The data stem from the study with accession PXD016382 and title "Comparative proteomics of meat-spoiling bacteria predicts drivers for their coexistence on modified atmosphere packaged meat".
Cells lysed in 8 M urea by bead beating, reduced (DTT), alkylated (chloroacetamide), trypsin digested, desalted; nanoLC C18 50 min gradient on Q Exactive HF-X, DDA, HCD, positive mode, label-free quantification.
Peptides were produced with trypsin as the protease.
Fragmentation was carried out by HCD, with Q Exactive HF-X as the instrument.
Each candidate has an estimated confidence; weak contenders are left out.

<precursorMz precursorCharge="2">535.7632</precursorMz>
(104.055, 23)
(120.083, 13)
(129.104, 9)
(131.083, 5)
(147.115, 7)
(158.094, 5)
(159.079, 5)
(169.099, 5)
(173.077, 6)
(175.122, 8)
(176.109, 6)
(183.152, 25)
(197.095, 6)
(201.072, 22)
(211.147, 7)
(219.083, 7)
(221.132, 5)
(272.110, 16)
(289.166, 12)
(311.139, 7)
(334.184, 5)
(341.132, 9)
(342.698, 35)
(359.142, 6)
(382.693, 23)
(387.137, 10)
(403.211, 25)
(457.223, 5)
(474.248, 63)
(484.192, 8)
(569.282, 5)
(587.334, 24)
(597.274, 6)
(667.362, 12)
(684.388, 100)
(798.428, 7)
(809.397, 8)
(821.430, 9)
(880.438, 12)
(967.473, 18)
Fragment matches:
175.122  y1
289.166  y3
403.211  y4
474.248  y5
587.334  y6
684.388  y7
342.698  y7^2+
219.083  b2
387.137  b4
484.192  b5
597.274  b6
158.094  y1-NH3
457.223  y5-NH3
667.362  y7-NH3
334.184  y7-NH3^2+
382.693  y8-NH3^2+
201.072  b2-H2O
272.110  b3-H2O
359.142  a4
569.282  a6
131.083  int(SA-CO)
159.079  int(SA)
183.152  int(PI-CO)
211.147  int(PI)
104.055  immonium M
What it could be: {"MSAN(-nh3)PIANGGR": "75%"}
Neutral mass: 1069.512 Da